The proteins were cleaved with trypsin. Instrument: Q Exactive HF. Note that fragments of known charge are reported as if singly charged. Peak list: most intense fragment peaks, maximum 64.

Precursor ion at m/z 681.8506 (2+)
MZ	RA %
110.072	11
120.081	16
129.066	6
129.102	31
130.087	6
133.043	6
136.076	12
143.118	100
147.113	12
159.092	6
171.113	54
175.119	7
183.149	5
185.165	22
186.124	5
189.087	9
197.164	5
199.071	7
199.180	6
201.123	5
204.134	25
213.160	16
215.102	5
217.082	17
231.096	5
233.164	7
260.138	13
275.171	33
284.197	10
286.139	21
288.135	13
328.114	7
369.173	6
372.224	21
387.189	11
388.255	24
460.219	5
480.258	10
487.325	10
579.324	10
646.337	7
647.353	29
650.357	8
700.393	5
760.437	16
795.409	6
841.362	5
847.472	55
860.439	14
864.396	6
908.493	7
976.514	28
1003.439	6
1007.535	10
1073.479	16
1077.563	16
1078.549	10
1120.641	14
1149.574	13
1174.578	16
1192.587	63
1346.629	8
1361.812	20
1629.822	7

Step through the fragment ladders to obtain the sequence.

A precursor at m/z 681.8506 with charge 2+ means a neutral mass of 1361.687 Da.

Beginning at water plus a proton (19.018), read the y ions from the C-terminus:
y1 147.113: +128.095 = K
y2 204.134: +57.021 = G
y3 275.171: +71.037 = A
y4 388.255: +113.084 = L/I
y5 487.325: +99.070 = V
y6 647.353: +160.028 = C(+57.02)
y7 760.437: +113.084 = L/I
y8 847.472: +87.035 = S
y9 976.514: +129.042 = E
y10 1077.563: +101.049 = T
y11 1192.587: +115.024 = D
Remainder from the last y ion to MH+: 170.11 = a gap consistent with A + V, or G + L/I

b ladder, read from the N-terminal end, beginning with a proton (1.007):
b2 171.113: +170.106 = a gap consistent with A + V, or G + L/I
b3 286.139: +115.026 = D
b4 387.189: +101.050 = T

Partial sequence: <170.106>DTESLC[Carbamidomethyl]VLAGK. L = Leu or Ile.

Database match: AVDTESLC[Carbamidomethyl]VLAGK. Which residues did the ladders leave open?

AV accounts for the 170.106 gap (calc. 170.106).
Peptide mass: 1361.686 Da (calculated).

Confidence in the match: firm, 99%
Annotated peaks:
a2 143.118
y11 1192.587
y8 847.472
b2 171.113
y3 275.171
y1-H2O 129.102
y6 647.353
y9 976.514
y2 204.134
y4 388.255
int(VL-CO) 185.165
b3 286.139
int(DT) 217.082
int(VL) 213.160
y7 760.437
y11-H2O 1174.578
y10 1077.563
y1 147.113
b4 387.189
int(VLA) 284.197
y5 487.325
int(DT-CO) 189.087
int(DT-H2O) 199.071
y12^2 646.337
int(AG) 129.066
Imm-C(cam) 133.043
b4-H2O 369.173
y1-NH3 130.087
int(SLC[Carbamidomethyl]V) 460.219
int(TE) 231.096
int(SL) 201.123
y2-H2O 186.124
int(VD) 215.102